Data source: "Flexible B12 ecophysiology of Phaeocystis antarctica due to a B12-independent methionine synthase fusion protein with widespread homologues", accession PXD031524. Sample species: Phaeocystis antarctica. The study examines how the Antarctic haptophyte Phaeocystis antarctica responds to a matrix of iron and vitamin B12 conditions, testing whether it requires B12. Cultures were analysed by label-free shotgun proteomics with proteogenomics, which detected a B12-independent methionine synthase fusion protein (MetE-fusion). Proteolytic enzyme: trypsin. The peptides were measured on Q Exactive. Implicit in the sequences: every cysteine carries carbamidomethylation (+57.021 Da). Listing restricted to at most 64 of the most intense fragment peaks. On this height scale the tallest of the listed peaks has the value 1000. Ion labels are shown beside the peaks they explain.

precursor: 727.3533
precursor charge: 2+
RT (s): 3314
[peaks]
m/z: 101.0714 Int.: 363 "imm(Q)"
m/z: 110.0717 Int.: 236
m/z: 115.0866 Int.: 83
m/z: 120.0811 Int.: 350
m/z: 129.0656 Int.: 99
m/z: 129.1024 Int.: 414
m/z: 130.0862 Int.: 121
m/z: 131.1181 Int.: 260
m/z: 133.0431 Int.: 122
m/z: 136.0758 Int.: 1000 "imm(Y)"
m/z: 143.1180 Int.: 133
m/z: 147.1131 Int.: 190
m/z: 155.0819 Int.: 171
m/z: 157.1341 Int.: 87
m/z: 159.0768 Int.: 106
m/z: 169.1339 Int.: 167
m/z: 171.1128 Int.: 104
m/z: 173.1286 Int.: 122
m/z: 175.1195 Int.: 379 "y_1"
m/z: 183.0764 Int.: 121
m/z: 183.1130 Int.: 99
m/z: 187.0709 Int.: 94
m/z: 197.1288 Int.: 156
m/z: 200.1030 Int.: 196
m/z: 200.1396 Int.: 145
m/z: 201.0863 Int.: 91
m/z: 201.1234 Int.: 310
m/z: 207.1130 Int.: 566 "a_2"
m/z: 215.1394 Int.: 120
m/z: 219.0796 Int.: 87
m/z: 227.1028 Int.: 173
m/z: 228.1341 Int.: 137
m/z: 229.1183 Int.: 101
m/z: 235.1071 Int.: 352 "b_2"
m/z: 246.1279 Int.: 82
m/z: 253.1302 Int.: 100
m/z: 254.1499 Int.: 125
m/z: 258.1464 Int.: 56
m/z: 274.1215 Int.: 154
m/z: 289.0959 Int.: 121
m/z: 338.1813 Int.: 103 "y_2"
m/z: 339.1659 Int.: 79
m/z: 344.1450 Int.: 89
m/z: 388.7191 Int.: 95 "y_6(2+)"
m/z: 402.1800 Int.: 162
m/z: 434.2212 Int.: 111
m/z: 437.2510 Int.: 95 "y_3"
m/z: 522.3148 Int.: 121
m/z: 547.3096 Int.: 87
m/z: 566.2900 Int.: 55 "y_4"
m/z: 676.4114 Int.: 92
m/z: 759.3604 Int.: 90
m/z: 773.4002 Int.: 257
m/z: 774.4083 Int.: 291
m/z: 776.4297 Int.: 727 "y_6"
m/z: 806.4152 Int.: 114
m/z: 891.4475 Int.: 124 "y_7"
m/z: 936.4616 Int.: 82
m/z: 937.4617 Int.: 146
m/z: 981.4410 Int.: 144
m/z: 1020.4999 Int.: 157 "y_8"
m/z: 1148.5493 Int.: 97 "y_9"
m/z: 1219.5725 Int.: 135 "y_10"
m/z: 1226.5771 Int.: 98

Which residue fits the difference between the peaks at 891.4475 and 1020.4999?
Delta = 129.0524; match: glutamate (E) (residue mass 129.0426).

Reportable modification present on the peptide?
No modification to report.

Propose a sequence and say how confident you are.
{"AYAQEDPLEVYR": "99%"}